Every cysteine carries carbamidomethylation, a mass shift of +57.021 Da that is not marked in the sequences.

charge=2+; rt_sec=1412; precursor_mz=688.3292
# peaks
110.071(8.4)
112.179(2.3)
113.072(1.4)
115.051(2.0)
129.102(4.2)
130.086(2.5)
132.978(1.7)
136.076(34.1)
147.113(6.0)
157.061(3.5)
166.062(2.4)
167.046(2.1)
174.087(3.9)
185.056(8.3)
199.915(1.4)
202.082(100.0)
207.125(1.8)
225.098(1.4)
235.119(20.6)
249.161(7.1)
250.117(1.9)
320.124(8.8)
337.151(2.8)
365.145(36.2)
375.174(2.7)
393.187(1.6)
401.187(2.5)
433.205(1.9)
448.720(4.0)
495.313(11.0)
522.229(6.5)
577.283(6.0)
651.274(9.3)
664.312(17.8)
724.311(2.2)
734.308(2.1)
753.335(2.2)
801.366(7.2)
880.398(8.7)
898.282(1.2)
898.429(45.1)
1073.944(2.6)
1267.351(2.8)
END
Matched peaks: y1 +K at 147.11; y5 at 577.28; y6 +S at 664.31; y7 +H at 801.37; y7²⁺ at 401.19; y8 +P at 898.43; b2 +SN at 202.08; b3 +Y at 365.15; y1-H2O at 129.10; y1-NH3 at 130.09; b2-NH3 at 185.06; a2 at 174.09; a3 at 337.15; int PH-CO at 207.13; int HS at 225.10; int PH at 235.12; int PHSA at 393.19; int PHSAE at 522.23; int PHSAEE at 651.27; imm H at 110.07; imm Y at 136.08
Peptide: SNYIPHSAEETK
ID confidence: confident, 99%
Not ruled out: none found
Monoisotopic mass: 1374.6416 Da
Share of listed intensity explained: 81%
Cleavages seen: 7 of 11
Neutral mass: 1374.644 Da
Stretches of unproven order: S1-N2, A8-T11

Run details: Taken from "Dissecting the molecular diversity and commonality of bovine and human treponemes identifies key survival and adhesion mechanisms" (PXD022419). Sample details: organism: Treponema pedis; material: cell pellet. Cleaved with trypsin. Instrument | Q Exactive.